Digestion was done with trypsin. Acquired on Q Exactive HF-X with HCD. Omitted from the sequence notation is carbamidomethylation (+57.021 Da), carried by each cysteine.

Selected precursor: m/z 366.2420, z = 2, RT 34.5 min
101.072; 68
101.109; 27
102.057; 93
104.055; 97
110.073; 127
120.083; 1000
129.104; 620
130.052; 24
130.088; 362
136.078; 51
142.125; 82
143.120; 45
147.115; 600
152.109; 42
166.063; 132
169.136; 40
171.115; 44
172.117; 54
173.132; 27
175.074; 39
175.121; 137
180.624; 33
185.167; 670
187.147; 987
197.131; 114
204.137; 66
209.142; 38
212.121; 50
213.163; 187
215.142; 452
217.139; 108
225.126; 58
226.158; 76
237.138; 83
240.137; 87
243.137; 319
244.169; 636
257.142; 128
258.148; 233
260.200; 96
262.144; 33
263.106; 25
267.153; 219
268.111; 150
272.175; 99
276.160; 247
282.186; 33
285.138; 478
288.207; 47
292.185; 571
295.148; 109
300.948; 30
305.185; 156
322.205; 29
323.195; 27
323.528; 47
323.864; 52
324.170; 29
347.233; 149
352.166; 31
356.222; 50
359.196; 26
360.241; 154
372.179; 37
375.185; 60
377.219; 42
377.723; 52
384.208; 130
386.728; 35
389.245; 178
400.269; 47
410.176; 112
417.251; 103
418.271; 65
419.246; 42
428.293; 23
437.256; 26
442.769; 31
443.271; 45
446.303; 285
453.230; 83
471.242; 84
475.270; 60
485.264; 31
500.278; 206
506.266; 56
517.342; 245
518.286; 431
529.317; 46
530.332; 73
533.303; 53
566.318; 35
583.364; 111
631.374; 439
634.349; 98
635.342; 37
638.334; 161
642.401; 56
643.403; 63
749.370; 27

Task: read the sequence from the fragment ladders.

The neutral mass of the precursor (m/z 366.2420, 2+) is 730.469 Da.

For the y series, read from the C-terminus and start from water plus a proton (19.018):
y1 147.115: +128.097 = K
y2 204.137: +57.022 = G
y3 305.185: +101.048 = T
y4 418.271: +113.086 = L/I
y5 517.342: +99.071 = V
Delta mass, final y ion to intact peptide (MH+): 214.13 = a gap that fits L/I + T (order open)

The steps fix <gap 214.13>VLTGK, where a mass stands for residues that they leave open. L is written for L/I.

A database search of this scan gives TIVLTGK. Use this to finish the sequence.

214.13 = TI (calculated 214.132)
Total: 730.459 Da calculated, 730.469 Da from the precursor.

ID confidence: high
What each peak is: 147.115 -> y1, 204.137 -> y2, 305.185 -> y3, 418.271 -> y4, 517.342 -> y5, 215.142 -> b2, 129.104 -> y1-H2O, 130.088 -> y1-NH3, 197.131 -> b2-H2O, 187.147 -> a2, 101.109 -> imm. K